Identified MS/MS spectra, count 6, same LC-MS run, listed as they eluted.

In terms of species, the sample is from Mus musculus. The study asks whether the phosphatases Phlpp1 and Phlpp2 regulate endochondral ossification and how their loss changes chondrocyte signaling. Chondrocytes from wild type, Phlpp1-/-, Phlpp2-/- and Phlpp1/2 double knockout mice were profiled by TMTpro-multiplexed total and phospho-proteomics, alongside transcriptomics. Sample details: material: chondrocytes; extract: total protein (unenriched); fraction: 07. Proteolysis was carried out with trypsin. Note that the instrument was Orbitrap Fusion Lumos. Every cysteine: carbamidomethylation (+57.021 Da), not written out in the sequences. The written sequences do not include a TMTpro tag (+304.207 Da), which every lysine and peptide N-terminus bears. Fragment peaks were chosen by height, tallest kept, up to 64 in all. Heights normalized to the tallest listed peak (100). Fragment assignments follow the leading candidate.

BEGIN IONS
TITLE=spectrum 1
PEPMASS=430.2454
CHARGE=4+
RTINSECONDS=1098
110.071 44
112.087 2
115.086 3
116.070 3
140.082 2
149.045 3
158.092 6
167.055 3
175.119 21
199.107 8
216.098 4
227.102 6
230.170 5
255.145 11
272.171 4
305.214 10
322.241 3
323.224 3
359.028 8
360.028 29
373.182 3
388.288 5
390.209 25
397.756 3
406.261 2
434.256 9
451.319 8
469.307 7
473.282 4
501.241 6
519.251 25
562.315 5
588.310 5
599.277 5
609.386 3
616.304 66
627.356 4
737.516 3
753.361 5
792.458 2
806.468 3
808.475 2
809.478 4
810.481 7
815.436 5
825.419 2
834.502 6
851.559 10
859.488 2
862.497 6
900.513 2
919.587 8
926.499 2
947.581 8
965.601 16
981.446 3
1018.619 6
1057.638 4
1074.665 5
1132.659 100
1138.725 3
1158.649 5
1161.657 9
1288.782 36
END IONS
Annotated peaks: y1 = 175.12; y3 = 390.21; y4 = 519.25; y5 = 616.30; y6 = 753.36; y8 = 981.45; b1 = 737.52; b2 = 851.56; b3 = 965.60; y1-NH3 = 158.09; y3-NH3 = 373.18; y4-H2O = 501.24; y5-NH3 = 599.28; immonium H = 110.07; immonium R-NH3 = 112.09; intact tag = 305.21
Best hit: KNNHPESQR 0.99

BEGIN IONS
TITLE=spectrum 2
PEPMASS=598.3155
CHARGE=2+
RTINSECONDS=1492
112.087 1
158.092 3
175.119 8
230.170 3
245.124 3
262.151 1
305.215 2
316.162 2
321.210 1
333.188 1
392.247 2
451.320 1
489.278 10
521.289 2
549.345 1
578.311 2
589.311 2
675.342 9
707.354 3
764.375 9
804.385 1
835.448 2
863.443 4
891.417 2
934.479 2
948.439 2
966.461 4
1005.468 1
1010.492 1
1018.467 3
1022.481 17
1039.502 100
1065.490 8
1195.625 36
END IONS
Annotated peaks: y1 = 175.12; y2 = 262.15; y3 = 333.19; y5 = 489.28; y7 = 675.34; y8 = 804.39; b1 = 392.25; b2 = 521.29; b3 = 578.31; b4 = 707.35; b5 = 764.38; b6 = 863.44; b7 = 934.48; y1-NH3 = 158.09; y2-NH3 = 245.12; y3-NH3 = 316.16; a6 = 835.45; precursor-H2O 2+ = 589.31; precursor = 1195.63; immonium R-NH3 = 112.09; intact tag = 305.22
Best hit: SEGEGVASR 0.99

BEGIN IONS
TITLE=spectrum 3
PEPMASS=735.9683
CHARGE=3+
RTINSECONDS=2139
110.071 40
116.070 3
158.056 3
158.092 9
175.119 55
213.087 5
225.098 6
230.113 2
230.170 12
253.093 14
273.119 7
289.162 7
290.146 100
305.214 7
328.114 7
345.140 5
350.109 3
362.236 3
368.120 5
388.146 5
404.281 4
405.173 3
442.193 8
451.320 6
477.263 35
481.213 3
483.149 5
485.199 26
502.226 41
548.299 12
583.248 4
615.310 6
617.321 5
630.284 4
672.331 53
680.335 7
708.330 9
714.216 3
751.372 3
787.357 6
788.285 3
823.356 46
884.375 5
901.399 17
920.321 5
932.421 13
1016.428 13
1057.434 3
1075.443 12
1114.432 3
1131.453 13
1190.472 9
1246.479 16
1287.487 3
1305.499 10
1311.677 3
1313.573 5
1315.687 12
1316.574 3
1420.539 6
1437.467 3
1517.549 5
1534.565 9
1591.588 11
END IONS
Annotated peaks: y1 = 175.12; y2 = 290.15; y3 = 405.17; y4 = 502.23; y5 = 615.31; y6 = 672.33; y7 = 787.36; y8 = 901.40; y9 = 1016.43; y10 = 1131.45; y11 = 1246.48; b1 = 362.24; b2 = 477.26; b3 = 548.30; b4 = 708.33; b5 = 823.36; b7 = 1075.44; b8 = 1190.47; b9 = 1305.50; b11 = 1534.57; b12 = 1591.59; y1-NH3 = 158.09; y2-NH3 = 273.12; y3-NH3 = 388.15; y4-NH3 = 485.20; y8-NH3 = 884.38; y10-NH3 = 1114.43; b7-H2O = 1057.43; b9-H2O = 1287.49; b11-NH3 = 1517.55; a4 = 680.34; int. PD = 213.09; int. DH-CO = 225.10; int. DH = 253.09; int. PDD = 328.11; int. DHD = 368.12; int. DHDD = 483.15; immonium H = 110.07; intact tag = 305.21
Best hit: GDACDHDDDNDGIPDDR 0.99

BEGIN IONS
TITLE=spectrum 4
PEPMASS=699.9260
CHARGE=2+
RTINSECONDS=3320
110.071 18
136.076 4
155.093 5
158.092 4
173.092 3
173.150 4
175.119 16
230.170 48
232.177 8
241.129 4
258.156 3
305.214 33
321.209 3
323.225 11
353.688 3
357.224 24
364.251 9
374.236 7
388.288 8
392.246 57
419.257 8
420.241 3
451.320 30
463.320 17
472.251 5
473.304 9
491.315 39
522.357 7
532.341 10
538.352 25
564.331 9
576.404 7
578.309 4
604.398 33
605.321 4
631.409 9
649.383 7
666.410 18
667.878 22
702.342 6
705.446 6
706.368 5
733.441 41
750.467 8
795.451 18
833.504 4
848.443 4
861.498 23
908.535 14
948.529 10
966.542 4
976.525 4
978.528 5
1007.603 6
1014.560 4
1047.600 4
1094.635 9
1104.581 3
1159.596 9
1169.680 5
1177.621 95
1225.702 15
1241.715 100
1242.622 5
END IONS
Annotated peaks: y1 = 451.32; y2 = 538.35; y3 = 666.41; y4 = 795.45; y5 = 908.54; y6 = 1007.60; b1 = 392.25; b2 = 491.32; b3 = 604.40; b4 = 733.44; b5 = 861.50; b6 = 948.53; y3-NH3 = 649.38; b2-H2O = 473.30; a1 = 364.25; a2 = 463.32; a3 = 576.40; a4 = 705.45; a5 = 833.50; intact tag = 305.21
Best hit: SVLEQSK 0.99

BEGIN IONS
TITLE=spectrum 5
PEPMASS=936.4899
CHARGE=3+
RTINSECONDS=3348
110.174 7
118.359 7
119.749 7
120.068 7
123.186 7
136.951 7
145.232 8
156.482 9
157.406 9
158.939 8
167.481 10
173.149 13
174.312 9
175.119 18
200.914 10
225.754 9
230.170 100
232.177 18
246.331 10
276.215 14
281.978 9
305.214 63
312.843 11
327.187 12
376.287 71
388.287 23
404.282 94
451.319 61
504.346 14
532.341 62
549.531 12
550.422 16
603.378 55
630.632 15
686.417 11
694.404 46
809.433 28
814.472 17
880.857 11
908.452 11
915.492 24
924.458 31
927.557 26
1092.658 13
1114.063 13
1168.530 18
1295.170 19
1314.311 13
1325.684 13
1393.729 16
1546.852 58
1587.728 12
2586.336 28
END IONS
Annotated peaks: y1 = 451.32; y3 = 694.40; y4 = 809.43; y5 = 924.46; y7 = 1168.53; b1 = 404.28; b2 = 532.34; b3 = 603.38; b4-CH4SO = 686.42; b5-CH4SO = 814.47; b6-CH4SO = 927.56; a1 = 376.29; a2 = 504.35; intact tag = 305.21
Best hit: VQAM(ox)QISEKEDDDNEK 0.99

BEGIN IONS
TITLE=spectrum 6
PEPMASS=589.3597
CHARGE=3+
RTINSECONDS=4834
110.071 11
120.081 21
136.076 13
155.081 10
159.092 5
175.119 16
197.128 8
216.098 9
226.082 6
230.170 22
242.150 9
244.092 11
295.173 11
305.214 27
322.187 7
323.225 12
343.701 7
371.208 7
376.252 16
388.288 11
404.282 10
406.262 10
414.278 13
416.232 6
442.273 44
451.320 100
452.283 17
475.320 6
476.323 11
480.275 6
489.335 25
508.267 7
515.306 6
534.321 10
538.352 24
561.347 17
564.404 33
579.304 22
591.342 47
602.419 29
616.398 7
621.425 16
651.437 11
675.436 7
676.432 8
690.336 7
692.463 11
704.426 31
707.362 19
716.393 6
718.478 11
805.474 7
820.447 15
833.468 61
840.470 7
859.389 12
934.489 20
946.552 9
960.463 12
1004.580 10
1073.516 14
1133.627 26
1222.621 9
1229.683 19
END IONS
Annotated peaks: y1 = 451.32; y2 = 564.40; y3 = 692.46; b1 = 406.26; b2 = 534.32; b3 = 591.34; b4 = 704.43; b5 = 833.47; b6 = 946.55; y3-NH3 = 675.44; a4 = 676.43; a5 = 805.47; intact tag = 305.21
Best hit: TQGLELQQIK 0.99